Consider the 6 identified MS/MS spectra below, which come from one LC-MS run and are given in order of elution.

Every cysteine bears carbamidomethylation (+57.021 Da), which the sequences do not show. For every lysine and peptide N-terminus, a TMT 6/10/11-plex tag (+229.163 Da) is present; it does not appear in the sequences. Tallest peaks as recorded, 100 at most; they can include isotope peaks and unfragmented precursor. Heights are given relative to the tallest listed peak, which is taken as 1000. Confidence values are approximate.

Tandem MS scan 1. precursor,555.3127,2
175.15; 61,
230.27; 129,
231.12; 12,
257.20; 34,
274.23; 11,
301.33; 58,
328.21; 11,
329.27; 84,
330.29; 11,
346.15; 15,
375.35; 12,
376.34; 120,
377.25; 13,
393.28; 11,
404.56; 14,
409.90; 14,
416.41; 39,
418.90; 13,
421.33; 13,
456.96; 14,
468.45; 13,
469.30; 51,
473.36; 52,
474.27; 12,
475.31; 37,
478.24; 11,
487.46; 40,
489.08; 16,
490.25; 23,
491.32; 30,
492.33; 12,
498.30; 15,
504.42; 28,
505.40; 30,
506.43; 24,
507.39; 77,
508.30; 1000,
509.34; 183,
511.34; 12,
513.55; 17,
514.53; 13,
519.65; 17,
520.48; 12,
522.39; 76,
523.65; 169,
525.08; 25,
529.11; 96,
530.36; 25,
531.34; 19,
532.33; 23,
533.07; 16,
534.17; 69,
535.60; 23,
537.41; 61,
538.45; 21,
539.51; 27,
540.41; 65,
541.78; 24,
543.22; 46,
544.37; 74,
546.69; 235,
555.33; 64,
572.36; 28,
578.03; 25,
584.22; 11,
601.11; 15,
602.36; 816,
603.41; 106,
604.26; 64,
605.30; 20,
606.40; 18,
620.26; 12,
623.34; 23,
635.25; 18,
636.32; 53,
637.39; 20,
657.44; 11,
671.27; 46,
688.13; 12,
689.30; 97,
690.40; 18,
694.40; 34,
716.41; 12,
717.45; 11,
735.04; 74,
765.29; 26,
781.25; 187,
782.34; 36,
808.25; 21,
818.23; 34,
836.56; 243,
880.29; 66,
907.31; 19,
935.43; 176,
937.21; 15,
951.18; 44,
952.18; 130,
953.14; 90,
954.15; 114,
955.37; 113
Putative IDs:
- VSADSFVR (99%)
PTMs: only the fixed ones | Cleavages seen: 7 of 7 | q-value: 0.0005 | Measured neutral mass: 1108.611 Da | Order taken from the database: none
Ions assigned:
* 175.15 = y1
* 257.20 = y2-NH3
* 301.33 = a1
* 329.27 = b1
* 416.41 = b2
* 469.30 = b3-H2O
* 487.46 = b3
* 490.25 = y4-H2O
* 491.32 = y4-NH3
* 492.33 = y4-NH3 iso1
* 508.30 = y4
* 509.34 = y4 iso1
* 602.36 = b4
* 603.41 = b4 iso1
* 623.34 = y5
* 671.27 = b5-H2O
* 689.30 = b5
* 690.40 = b5 iso1
* 694.40 = y6
* 781.25 = y7
* 782.34 = y7 iso1
* 836.56 = b6
* 935.43 = b7

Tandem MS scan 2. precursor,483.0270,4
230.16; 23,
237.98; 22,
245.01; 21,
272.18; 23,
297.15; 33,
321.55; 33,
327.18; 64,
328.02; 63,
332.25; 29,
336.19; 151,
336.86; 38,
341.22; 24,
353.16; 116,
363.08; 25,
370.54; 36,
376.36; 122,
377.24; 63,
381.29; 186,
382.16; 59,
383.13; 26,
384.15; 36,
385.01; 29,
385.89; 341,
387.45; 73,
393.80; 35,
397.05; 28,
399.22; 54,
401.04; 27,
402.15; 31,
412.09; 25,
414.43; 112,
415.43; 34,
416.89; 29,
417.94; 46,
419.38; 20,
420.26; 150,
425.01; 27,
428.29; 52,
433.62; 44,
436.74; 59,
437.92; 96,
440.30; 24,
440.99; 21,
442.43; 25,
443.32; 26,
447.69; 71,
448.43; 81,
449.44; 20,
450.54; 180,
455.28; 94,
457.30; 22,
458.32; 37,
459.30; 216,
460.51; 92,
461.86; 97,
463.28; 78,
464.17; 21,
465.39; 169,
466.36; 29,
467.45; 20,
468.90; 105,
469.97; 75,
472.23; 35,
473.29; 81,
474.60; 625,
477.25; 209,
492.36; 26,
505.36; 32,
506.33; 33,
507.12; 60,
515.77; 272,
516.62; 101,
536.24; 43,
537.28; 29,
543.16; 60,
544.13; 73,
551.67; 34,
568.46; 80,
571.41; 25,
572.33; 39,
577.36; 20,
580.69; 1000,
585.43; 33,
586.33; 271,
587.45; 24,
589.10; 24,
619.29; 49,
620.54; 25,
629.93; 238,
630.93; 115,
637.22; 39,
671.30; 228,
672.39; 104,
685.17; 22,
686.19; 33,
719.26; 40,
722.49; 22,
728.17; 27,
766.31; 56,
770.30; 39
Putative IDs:
- IAEQVEIFHQEK (99%)
PTMs: only the fixed ones | Cleavages seen: 6 of 11 | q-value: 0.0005 | Measured neutral mass: 1928.079 Da | Order taken from the database: I1-A2, E3-Q4, V5-E6, F8-Q10
Ions assigned:
* 376.36 = y1
* 385.89 = y4^2 or b5^2
* 414.43 = b2
* 415.43 = b2 iso1
* 450.54 = b6^2
* 459.30 = y5^2
* 505.36 = y2
* 515.77 = y6^2
* 580.69 = b8^2 or y7^2
* 629.93 = y8^2
* 671.30 = b4
* 672.39 = b4 iso1

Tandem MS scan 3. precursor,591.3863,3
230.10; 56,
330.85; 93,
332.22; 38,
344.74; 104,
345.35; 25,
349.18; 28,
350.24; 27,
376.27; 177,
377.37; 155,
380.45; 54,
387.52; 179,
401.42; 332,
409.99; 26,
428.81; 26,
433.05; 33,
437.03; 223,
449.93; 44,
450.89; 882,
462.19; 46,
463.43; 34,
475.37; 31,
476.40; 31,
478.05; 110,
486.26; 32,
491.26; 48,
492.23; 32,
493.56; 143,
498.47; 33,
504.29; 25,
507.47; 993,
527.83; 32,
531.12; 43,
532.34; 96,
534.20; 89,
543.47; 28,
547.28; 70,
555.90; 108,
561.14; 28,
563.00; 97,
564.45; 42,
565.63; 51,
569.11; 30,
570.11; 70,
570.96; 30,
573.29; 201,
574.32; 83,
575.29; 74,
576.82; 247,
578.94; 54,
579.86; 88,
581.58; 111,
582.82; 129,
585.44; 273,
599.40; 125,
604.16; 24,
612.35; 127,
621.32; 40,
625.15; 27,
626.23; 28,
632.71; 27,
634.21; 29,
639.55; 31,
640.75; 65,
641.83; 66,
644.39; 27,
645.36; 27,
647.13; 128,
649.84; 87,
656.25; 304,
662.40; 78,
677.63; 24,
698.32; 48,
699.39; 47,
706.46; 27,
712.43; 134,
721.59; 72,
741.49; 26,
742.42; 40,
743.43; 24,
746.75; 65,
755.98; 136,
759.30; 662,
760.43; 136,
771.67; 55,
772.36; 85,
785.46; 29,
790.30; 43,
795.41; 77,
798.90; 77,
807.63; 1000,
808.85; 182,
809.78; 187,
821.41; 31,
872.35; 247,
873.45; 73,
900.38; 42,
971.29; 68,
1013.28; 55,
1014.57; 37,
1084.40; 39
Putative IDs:
- TKLVLPSLISSR (99%)
PTMs: only the fixed ones | Cleavages seen: 9 of 11 | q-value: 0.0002 | Measured neutral mass: 1771.137 Da | Order taken from the database: T1-K2, S11-R12
Ions assigned:
* 344.74 = b2^2
* 349.18 = y3
* 401.42 = b3^2
* 437.03 = y8^2
* 450.89 = b4^2
* 462.19 = y4
* 507.47 = b5^2
* 555.90 = b6^2
* 585.44 = precursor-H2O^3
* 599.40 = b7^2
* 647.13 = b8-H2O^2
* 656.25 = b8^2
* 662.40 = y6
* 712.43 = b9^2 or y11-H2O^2
* 755.98 = b10^2
* 759.30 = y7
* 760.43 = y7 iso1
* 872.35 = y8
* 873.45 = y8 iso1

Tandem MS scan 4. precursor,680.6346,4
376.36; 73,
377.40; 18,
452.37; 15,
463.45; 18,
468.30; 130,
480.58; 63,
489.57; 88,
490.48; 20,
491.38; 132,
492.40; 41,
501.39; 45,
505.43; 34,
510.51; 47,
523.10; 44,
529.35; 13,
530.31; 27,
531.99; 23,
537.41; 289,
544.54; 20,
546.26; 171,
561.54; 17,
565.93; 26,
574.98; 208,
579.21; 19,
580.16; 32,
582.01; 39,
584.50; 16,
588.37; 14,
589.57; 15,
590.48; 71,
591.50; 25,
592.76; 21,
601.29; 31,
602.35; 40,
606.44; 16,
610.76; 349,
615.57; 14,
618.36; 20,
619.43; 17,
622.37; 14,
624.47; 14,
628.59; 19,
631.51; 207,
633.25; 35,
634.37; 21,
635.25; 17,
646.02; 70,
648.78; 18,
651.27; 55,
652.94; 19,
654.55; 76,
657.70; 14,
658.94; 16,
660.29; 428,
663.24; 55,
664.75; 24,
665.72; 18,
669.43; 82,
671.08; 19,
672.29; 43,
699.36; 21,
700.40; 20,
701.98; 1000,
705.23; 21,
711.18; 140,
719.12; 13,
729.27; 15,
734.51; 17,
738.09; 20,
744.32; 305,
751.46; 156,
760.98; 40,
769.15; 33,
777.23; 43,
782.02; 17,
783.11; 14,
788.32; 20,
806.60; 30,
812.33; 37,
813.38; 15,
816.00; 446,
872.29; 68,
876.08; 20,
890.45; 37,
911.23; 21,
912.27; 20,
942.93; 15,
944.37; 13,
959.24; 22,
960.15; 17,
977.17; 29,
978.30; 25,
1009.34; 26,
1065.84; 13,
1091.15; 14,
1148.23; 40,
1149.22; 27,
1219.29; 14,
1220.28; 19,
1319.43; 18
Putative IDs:
- FGAQQDTIEVPEKDLVDK (99%)
PTMs: only the fixed ones | Cleavages seen: 9 of 17 | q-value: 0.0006 | Measured neutral mass: 2718.509 Da | Order taken from the database: F1-A3, Q4-T7, P11-D14
Ions assigned:
* 376.36 = y1
* 489.57 = b7^2
* 491.38 = y2
* 492.40 = y2 iso1
* 505.43 = b3
* 546.26 = b8^2
* 590.48 = y3
* 591.50 = y3 iso1
* 610.76 = b9^2
* 660.29 = b10^2
* 744.32 = b5-NH3
* 872.29 = y11^2
* 1009.34 = b14^2

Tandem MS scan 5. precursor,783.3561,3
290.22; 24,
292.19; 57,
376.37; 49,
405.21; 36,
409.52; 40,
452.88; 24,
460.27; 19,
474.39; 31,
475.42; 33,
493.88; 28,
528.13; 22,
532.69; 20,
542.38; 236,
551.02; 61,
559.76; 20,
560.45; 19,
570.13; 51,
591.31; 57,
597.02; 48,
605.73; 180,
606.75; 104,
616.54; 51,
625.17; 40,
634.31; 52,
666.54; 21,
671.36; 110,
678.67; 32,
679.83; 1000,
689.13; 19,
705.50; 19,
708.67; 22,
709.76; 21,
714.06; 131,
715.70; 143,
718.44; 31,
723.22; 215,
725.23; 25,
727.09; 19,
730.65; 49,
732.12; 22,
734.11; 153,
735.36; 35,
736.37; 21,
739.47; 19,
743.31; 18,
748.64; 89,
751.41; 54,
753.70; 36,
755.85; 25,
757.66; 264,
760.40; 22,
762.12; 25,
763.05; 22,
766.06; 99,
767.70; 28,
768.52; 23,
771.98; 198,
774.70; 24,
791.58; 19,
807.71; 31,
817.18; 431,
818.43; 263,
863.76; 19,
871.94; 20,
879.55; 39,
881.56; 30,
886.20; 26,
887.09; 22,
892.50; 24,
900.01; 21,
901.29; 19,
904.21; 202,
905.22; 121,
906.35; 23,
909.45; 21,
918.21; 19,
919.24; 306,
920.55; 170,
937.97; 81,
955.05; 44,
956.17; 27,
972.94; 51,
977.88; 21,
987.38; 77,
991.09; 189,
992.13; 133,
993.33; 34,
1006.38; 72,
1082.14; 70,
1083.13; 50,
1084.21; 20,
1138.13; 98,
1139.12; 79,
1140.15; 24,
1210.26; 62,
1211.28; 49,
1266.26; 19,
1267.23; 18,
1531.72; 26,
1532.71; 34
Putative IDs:
- MIMEGQYQFSSPEWDDR (99%)
PTMs: only the fixed ones | Cleavages seen: 8 of 16 | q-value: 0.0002 | Measured neutral mass: 2347.046 Da | Order taken from the database: M1-I2, M3-E4, G5-Q6, P12-R17
Ions assigned:
* 605.73 = b8^2
* 714.06 = b10-H2O^2 or b10-NH3^2
* 715.70 = y11^2
* 723.22 = b10^2
* 734.11 = b4
* 757.66 = b11-H2O^2 or b11-NH3^2
* 766.06 = b11^2
* 807.71 = y13^2
* 817.18 = y6
* 886.20 = y7-H2O
* 904.21 = y7
* 905.22 = y7 iso1
* 919.24 = b6
* 937.97 = y15^2
* 991.09 = y8
* 992.13 = y8 iso1
* 1138.13 = y9
* 1139.12 = y9 iso1
* 1210.26 = b8
* 1211.28 = b8 iso1
* 1266.26 = y10
* 1267.23 = y10 iso1
* 1531.72 = b11

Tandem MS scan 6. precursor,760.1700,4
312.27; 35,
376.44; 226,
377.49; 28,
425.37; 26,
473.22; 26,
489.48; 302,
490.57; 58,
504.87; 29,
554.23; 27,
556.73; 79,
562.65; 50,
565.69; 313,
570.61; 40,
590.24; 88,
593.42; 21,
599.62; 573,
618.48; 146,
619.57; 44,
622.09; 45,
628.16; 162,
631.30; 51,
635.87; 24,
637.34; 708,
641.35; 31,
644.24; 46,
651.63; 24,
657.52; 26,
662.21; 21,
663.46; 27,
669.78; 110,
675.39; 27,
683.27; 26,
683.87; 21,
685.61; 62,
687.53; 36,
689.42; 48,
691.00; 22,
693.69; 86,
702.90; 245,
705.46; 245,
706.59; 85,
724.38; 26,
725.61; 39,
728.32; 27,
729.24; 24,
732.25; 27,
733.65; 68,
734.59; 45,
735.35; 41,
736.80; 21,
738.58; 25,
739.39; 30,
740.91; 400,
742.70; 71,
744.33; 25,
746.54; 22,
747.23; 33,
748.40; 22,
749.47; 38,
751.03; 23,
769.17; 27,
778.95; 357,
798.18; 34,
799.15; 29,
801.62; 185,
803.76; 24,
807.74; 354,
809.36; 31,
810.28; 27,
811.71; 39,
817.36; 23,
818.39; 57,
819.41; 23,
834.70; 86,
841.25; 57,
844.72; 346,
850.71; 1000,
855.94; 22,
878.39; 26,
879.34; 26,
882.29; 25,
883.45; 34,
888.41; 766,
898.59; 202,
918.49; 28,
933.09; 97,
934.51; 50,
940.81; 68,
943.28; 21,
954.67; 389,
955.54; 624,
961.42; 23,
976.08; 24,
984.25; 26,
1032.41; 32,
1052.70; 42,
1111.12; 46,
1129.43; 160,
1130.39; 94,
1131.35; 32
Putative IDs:
- SVILEGDREHSSGAQIPVDLSELK (99%)
PTMs: only the fixed ones | Cleavages seen: 8 of 23 | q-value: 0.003 | Measured neutral mass: 3036.651 Da | Order taken from the database: S1-A14, V18-L20
Ions assigned:
* 376.44 = y1
* 377.49 = y1 iso1
* 489.48 = y2
* 490.57 = y2 iso1
* 565.69 = y8^2
* 599.62 = b15^3
* 618.48 = y3
* 619.57 = y3 iso1
* 637.34 = b16^3
* 669.78 = b17^3
* 705.46 = y4
* 706.59 = y4 iso1
* 801.62 = y5-NH3 or b21-H2O^3
* 807.74 = b21^3
* 834.70 = b14^2
* 850.71 = b22^3
* 888.41 = b23^3
* 898.59 = b15^2
* 1129.43 = y8
* 1130.39 = y8 iso1

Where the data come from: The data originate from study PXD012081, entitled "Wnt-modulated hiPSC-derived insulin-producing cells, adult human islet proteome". Sample source (organism): Homo sapiens. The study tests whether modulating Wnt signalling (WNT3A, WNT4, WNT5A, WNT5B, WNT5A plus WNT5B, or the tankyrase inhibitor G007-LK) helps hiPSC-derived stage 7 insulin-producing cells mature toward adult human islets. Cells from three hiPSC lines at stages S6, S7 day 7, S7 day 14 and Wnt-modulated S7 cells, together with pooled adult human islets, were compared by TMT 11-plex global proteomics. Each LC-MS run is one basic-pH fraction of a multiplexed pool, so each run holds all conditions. Sample details: run type: fraction series; material: hiPSC-derived pancreatic endocrine cells and adult pancreatic islets (mixed in TMT pool); extract: basic pH reversed-phase peptide fraction. Protease used: trypsin. The instrument in this experiment was Orbitrap Fusion; ions were fragmented by CID. MS2 resolution: low (0.5 m/z tolerance).